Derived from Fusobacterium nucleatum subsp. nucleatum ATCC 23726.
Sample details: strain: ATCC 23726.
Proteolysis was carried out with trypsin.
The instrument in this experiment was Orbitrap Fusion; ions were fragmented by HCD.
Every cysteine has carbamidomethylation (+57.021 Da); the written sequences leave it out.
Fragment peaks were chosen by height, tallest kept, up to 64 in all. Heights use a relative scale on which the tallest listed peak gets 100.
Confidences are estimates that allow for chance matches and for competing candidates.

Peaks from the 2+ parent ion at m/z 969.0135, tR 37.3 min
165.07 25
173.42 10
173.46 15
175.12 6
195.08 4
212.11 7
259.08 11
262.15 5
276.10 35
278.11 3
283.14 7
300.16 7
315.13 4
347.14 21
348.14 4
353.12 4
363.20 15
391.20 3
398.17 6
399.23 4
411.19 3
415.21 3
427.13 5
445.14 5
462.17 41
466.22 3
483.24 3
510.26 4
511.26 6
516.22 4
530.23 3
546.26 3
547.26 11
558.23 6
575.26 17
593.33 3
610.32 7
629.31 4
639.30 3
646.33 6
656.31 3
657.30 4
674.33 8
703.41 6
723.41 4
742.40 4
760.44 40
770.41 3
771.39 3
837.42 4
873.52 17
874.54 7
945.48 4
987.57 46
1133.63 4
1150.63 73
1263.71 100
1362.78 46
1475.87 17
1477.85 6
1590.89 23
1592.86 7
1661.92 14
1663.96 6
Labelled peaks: {"175.12": "y(1) +R", "262.15": "y(2) +S", "363.20": "y(3) +T", "703.41": "y(6) +QLV", "760.44": "y(7) +G", "873.52": "y(8) +I", "987.57": "y(9) +N", "1150.63": "y(10) +Y", "1263.71": "y(11) +L", "1362.78": "y(12) +V", "1475.87": "y(13) +L", "1590.89": "y(14) +D", "1661.92": "y(15) +A", "276.10": "b(2) +M[+15.9949]Q", "347.14": "b(3) +A", "462.17": "b(4) +D", "575.26": "b(5) +L", "674.33": "b(6) +V", "212.11": "b(2)-CH4SO", "259.08": "b(2)-NH3", "283.14": "b(3)-CH4SO", "398.17": "b(4)-CH4SO", "445.14": "b(4)-NH3", "511.26": "b(5)-CH4SO", "558.23": "b(5)-NH3", "656.31": "b(6)-H2O", "657.30": "b(6)-NH3", "723.41": "b(7)-CH4SO", "547.26": "a(5)", "278.11": "internal YN", "300.16": "internal ADL", "315.13": "internal QAD", "391.20": "internal LYN", "399.23": "internal ADLV"}
Possible identities: {"M[+15.9949]QADLVLYNIGQLVTSR": "99%"}
Modifications: oxidation on M1; Elemental formula: C84H141N23O27S; Calculated monoisotopic mass: 1936.0088 Da; Intensity explained: 79%; Bonds covered: 13 of 16; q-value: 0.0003; Stretches of unproven order: M1-Q2, Q12-V14